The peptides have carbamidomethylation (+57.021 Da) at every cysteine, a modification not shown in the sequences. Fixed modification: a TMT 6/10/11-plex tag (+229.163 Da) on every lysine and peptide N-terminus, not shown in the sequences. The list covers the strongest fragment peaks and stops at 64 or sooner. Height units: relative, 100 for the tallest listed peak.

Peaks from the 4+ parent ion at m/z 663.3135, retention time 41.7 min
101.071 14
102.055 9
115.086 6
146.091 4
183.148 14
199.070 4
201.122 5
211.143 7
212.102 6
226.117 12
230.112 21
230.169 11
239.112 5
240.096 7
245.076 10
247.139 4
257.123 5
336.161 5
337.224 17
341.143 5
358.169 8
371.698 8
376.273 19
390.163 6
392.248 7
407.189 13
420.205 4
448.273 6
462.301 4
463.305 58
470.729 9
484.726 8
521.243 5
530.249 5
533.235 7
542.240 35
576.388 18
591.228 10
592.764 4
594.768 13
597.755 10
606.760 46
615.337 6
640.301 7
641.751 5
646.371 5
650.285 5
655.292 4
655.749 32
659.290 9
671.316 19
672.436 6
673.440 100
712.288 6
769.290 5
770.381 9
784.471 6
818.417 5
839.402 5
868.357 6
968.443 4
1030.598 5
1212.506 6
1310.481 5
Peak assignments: 101.071 (immonium Q) | 102.055 (immonium E) | 230.169 (cleaved tag) | 337.224 (y4++) | 358.169 (int. TQQ) | 376.273 (y1+) | 392.248 (y5-H2O++) | 463.305 (y2+) | 576.388 (y3+) | 671.316 (b5-H3PO4+) | 673.440 (y4+) | 769.290 (b5+) | 770.381 (b6-H3PO4+) | 784.471 (y5-NH3+) | 868.357 (b6+) | 1030.598 (y7+) | 1310.481 (b10-H3PO4+)
Matches:
1. GAES(+79.97)DVS(+79.97)EDELVTQQPLSK [strong]
Modified residues: phosphorylation on S4 and phosphorylation on S7
Elemental formula: C100[13C]8H180N24[15N]2O46P2
Precursor error: +0.7 ppm
Protein match: Zinc finger CCCH domain-containing protein 13 isoform X1 (zc3h13, A0AC58J6R4)
Position in protein: 1113-1131
Protein's organism: Danio rerio
Precursor neutral mass: 2649.225 Da

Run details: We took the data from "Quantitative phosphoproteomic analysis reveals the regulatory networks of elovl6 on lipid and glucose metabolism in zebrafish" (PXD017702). The sample was prepared from Danio rerio. Sample conditions: material: liver; extract: IMAC phosphopeptide enrichment; tmt mix: wild type and elovl6 knockout livers. Protease: trypsin. These are HCD spectra acquired on Q Exactive Plus.